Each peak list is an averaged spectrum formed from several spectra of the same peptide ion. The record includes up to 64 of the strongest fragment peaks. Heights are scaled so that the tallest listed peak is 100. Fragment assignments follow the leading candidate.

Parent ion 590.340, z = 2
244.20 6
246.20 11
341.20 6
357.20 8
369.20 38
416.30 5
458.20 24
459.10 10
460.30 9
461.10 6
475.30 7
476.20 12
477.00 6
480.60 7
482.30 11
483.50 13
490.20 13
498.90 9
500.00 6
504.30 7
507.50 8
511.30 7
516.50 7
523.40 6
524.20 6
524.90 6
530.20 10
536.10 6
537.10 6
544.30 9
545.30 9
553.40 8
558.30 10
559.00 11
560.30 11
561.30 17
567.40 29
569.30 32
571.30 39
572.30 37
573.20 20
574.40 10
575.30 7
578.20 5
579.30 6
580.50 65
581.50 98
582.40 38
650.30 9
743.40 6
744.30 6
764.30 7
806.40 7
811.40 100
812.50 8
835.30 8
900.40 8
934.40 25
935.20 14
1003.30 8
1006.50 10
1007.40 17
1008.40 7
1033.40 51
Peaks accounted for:
246.20  y2+
416.30  y4+
530.20  y5+
811.40  y8+
1007.40  y10+
369.20  b4+
579.30  b6+
650.30  b7+
764.30  b8+
835.30  b9+
934.40  b10+
1033.40  b11+
561.30  b6-H2O+
341.20  a4+
581.50  precursor-H2O++
812.50  y8+ isotope
1008.40  y10+ isotope
Rank 1: TAPVPLANAVVQ (confidence 0.99)
Mods: none
Chemical formula: C53H90N14O16
Source protein: MYG1 exonuclease (Myg1, Q641W2)
Residues the ladder does not order: T1-A2, P3-V4, P5-L6

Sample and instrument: The sample analysed here came from Rattus norvegicus. Ion dissociation was performed by CID. Low-resolution MS/MS; allow 0.5 m/z on fragment masses.